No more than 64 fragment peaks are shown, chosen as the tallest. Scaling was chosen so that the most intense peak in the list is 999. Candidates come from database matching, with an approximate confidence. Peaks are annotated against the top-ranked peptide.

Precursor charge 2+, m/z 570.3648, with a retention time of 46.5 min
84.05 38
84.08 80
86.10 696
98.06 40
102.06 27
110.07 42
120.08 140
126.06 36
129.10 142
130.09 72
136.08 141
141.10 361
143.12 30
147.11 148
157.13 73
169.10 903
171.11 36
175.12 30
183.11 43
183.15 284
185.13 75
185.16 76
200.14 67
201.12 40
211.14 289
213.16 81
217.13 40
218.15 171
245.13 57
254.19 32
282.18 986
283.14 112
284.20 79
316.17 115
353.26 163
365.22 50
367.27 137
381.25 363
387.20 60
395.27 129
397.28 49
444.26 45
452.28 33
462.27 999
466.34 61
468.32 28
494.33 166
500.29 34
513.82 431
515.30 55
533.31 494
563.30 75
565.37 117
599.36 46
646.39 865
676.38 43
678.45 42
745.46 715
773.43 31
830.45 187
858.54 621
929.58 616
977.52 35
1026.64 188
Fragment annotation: y1 = 147.11, y2 = 218.15, y3 = 365.22, y4 = 462.27, y5 = 533.31, y6 = 646.39, y7 = 745.46, y8 = 858.54, y9 = 929.58, y10 = 1026.64, y10(2+) = 513.82, b2 = 211.14, b3 = 282.18, b4 = 395.27, b5 = 494.33, b7 = 678.45, y1-H2O = 129.10, y1-NH3 = 130.09, y2-H2O = 200.14, y2-NH3 = 201.12, y4-H2O = 444.26, a2 = 183.15, a3 = 254.19, a4 = 367.27, internal-PA-CO = 141.10, internal-AL-CO = 157.13, internal-PA = 169.10, internal-AL = 185.13, internal-LV-CO = 185.16, internal-LV = 213.16, internal-PF-CO = 217.13, internal-PF = 245.13, internal-ALV = 284.20, internal-APF = 316.17, internal-PALV = 381.25, internal-APFA = 387.20, internal-ALVI = 397.28, internal-PALVIA = 565.37, imm. K-NH3 = 84.08, imm. L/I = 86.10, imm. F = 120.08
Possible sequences:
1. IPALVIAPFAK (confident)
Monoisotopic mass: 1138.7114 Da
Precursor mass error: +3.2 ppm
Share of listed intensity explained: 89%
Bonds covered: 10 of 10
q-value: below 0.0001

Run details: The origin of the sample is Burkholderia sp. H5.7(2011). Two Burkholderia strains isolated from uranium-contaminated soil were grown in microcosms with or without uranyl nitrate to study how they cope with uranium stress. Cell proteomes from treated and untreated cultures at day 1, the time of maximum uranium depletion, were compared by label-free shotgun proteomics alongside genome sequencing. Experimental condition: strain: SRS-46; genome: SAMN08567954; material: cells; treatment: untreated (no uranium); dose: 0 µM uranium; time: 1 day; medium: 4 M medium with 0.04% yeast extract. Peptides were produced with trypsin as the protease. Spectrometer: Q Exactive.